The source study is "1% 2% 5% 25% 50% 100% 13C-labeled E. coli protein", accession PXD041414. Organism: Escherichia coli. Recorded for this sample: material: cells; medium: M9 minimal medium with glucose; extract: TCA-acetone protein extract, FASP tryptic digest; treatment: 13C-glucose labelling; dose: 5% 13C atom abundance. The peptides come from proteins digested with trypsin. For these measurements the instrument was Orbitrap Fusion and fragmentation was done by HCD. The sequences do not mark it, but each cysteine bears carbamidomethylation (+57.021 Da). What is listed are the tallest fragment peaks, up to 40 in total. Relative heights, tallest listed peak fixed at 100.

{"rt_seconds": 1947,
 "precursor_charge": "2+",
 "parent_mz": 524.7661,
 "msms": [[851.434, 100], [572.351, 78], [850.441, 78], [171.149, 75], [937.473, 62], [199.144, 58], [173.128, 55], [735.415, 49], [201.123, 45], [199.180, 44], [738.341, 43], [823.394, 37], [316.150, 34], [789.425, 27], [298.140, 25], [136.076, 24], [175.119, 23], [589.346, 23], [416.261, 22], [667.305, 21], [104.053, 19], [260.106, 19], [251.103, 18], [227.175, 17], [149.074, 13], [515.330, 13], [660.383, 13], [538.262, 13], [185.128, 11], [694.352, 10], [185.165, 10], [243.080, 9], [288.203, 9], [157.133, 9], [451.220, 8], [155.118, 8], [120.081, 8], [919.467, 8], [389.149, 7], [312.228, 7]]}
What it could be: {"MQEAPFIGR": 0.80}
Precursor neutral mass: 1047.518 Da
Peak identities:
m/z 104.05: imm M
m/z 120.08: imm F
m/z 175.12: y1
m/z 243.08: b2-NH3
m/z 260.11: b2
m/z 389.15: b3
m/z 589.35: y5
m/z 660.38: y6
m/z 789.43: y7